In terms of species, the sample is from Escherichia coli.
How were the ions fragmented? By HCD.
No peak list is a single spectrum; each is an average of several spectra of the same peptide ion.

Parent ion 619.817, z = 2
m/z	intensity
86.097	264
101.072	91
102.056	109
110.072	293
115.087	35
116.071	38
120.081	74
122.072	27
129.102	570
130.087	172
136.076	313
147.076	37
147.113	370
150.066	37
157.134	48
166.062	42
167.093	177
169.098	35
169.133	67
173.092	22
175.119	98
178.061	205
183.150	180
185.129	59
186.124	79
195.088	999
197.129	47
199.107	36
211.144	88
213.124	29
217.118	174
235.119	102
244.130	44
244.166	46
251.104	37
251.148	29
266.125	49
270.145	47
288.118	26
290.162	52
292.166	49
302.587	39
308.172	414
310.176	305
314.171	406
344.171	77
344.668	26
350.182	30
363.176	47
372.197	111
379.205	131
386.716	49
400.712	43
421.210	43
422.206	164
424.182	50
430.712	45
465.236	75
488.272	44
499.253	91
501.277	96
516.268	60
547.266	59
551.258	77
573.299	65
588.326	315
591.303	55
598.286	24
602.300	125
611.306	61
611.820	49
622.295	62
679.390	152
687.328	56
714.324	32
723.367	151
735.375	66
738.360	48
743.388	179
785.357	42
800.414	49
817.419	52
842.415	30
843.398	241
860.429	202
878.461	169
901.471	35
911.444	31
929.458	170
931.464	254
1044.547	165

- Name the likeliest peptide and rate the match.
  GHLAHGNLEYK
Match probability: 99%

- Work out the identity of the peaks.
  L/I immonium at 86.097, E immonium at 102.056, H immonium at 110.072, y_1-H2O at 129.102, y_1-NH3 at 130.087, Y immonium at 136.076, y_1 at 147.113, internal LA-CO at 157.134, a_2 at 167.093, internal LA at 185.129, b_2 at 195.088, internal HL at 251.148, internal AHG at 266.125, b_3-H2O at 290.162, y_2-H2O at 292.166, b_3 at 308.172, y_2 at 310.176, b_7^2+ at 344.171, b_7^2+ iso1 at 344.668, b_4 at 379.205, b_8^2+ at 400.712, y_3-H2O at 421.210, y_7^2+ at 430.712, b_9^2+ at 465.236, a_5 at 488.272, b_5 at 516.268, y_10^2+ at 591.303, precursor-NH3^2+ at 611.306, b_7 at 687.328, y_6 at 723.367, b_8 at 800.414, y_7-H2O at 842.415, y_7-NH3 at 843.398, y_7 at 860.429, a_9 at 901.471, b_9-H2O at 911.444, b_9 at 929.458, y_8 at 931.464, y_9 at 1044.547

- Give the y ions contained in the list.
  y1, y2, y6, y7, y8, y9 and y10.